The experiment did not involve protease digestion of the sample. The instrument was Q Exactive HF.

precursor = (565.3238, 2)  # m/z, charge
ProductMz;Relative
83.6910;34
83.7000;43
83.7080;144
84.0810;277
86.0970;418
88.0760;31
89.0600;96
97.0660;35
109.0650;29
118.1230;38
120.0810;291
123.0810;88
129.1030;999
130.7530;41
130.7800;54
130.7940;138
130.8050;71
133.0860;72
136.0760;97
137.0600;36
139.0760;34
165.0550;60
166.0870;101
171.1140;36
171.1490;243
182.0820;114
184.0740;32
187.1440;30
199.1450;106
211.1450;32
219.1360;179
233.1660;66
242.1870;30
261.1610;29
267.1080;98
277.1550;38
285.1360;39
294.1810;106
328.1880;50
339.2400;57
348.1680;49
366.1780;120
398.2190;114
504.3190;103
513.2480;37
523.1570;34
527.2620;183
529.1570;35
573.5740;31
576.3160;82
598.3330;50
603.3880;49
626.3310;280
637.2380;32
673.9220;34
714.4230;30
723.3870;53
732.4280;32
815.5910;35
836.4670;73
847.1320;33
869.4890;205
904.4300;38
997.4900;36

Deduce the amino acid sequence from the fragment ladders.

The precursor ion (m/z 565.3238, charge 2+) has a neutral mass of 1128.633 Da.

y ions read from the C-terminal end; the starting point is water plus a proton (19.018):
y1 166.0870: +147.0692 = F
y2 294.1810: +128.0940 = K
y4 504.3190: +210.1380 = a gap, perhaps L/I + P
y5 603.3880: +99.0690 = V
y6 732.4280: +129.0400 = E
y7 869.4890: +137.0610 = H
What remains between the final y ion and the whole peptide (MH+)? 260.15 = a gap, perhaps F + L/I

Stepping through the b ions from the N-terminus, beginning from a proton (1.007):
b2 261.1610: +260.1537 = a gap, perhaps F + L/I
b3 398.2190: +137.0580 = H
b4 527.2620: +129.0430 = E
b5 626.3310: +99.0690 = V
b6 723.3870: +97.0560 = P
b7 836.4670: +113.0800 = L/I
The last b ion falls 275.16 short of MH+ minus water, which corresponds to a gap, perhaps F + K

Partial sequence: [gap 260.1537]HEVPLKF. Read L as L or I.

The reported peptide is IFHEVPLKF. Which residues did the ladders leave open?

IF accounts for the 260.1537 gap (calc. 260.152).
The whole peptide comes to 1128.633 Da, against 1128.633 measured.

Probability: 99%
Ions assigned: 86.0970 = imm(L/I), 120.0810 = imm(F), 626.3310 = b5, 84.0810 = imm(K-NH3), 869.4890 = y7, 527.2620 = b4, 366.1780 = int. HEV, 398.2190 = b3, 294.1810 = y2, 504.3190 = y4, 166.0870 = y1, 836.4670 = b7, 233.1660 = a2, 339.2400 = int. PLK, 723.3870 = b6, 598.3330 = a5, 603.3880 = y5, 348.1680 = int. HEV-H2O, 277.1550 = y2-NH3, 513.2480 = int. FHEV, 732.4280 = y6, 714.4230 = y6-H2O, 261.1610 = b2